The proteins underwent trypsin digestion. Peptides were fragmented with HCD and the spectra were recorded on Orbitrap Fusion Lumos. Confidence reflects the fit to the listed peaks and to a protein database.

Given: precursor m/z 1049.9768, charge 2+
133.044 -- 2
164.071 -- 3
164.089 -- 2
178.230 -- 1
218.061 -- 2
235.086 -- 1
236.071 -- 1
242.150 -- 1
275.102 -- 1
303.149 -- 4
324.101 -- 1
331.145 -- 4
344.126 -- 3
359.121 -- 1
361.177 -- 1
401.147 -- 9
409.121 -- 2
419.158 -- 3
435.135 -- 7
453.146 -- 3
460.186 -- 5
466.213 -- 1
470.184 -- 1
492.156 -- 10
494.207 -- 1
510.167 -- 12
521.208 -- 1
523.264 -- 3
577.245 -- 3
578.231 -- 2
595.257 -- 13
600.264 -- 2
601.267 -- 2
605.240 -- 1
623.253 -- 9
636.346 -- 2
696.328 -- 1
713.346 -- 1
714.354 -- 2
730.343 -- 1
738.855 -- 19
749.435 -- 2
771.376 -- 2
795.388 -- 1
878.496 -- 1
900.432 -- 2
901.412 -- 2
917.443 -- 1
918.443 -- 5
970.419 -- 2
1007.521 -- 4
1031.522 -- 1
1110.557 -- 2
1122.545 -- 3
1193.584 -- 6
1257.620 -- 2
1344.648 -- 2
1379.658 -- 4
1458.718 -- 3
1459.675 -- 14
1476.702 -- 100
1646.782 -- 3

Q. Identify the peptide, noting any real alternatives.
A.
* EYC(cam)GIPGEADEELLRFSN (0.99)

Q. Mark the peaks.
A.
523.264	y(4)
636.346	y(5)
749.435	y(6)
1007.521	y(8)
1122.545	y(9)
1193.584	y(10)
1379.658	y(12)
1476.702	y(13)
738.855	y(13)++
453.146	b(3)
510.167	b(4)
623.253	b(5)
1459.675	y(13)-NH3
730.343	y(13)-NH3++
275.102	b(2)-H2O
435.135	b(3)-H2O
492.156	b(4)-H2O
605.240	b(5)-H2O
595.257	a(5)
218.061	internal C(cam)G
324.101	internal YC(cam)
331.145	internal C(cam)GI
494.207	internal YC(cam)GI
133.044	imm. C(cam)

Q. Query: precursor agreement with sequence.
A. theoretical_mz=1049.9729; error=+3.7 ppm.

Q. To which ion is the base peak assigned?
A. For m/z 1476.702, the assignment is y(13): the last 13 residues (PGEADEELLRFSN), charge 1+.

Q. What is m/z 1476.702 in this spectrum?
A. That's y(13) at m/z 1476.702, in other words the last 13 residues (PGEADEELLRFSN), charge 1+.